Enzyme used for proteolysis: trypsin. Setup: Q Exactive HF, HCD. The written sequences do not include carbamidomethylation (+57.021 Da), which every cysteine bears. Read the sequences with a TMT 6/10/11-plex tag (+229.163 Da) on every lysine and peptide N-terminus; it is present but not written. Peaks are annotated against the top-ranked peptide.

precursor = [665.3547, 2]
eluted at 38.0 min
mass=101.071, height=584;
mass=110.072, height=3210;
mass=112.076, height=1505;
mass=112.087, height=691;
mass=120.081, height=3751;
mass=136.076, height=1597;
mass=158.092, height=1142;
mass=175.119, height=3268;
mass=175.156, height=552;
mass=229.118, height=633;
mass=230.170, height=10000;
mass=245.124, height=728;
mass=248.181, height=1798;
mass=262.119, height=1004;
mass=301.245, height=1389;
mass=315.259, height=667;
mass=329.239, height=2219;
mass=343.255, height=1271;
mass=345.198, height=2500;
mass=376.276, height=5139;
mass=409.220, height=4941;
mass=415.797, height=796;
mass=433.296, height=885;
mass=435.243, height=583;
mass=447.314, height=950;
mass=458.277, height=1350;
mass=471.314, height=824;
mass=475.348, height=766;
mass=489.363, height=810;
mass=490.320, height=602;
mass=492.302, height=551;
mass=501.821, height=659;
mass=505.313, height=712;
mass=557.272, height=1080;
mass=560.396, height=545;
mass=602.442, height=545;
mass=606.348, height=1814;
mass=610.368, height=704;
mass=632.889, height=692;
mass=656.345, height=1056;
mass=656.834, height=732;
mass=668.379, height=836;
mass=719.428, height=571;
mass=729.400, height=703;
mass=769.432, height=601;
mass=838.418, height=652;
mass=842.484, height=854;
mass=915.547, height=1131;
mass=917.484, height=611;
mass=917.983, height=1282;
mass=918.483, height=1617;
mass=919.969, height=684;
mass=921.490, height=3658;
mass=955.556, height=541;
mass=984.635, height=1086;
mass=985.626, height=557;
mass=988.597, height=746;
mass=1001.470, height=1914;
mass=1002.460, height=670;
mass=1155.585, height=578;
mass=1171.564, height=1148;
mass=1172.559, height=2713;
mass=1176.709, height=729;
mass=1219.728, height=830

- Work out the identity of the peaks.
  y1 +R 175.119
y3 +FS 409.220
y8 1001.470
b1 +V 329.239
b2 +Y 492.302
b3 +N 606.348
b4 +I 719.428
b6 +SD 921.490
b8 +FS 1155.585
y1-NH3 158.092
y2-NH3 245.124
a1 301.245
precursor-H2O 2+ 656.345
Imm-R-NH3 112.087
Imm-F 120.081
Imm-Y 136.076
whole tag 230.170

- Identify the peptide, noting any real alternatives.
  {"VYNISDFSR": "99%"}

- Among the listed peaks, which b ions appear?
  b1, b2, b3, b4, b6 and b8.

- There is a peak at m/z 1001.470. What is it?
  The ion y8 accounts for m/z 1001.470: the last 8 residues (YNISDFSR), charge 1+.

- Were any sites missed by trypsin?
  There are none.

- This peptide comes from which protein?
  Acyl-CoA (8-3)-desaturase (Fads1, Q920R3), residues 45 to 53.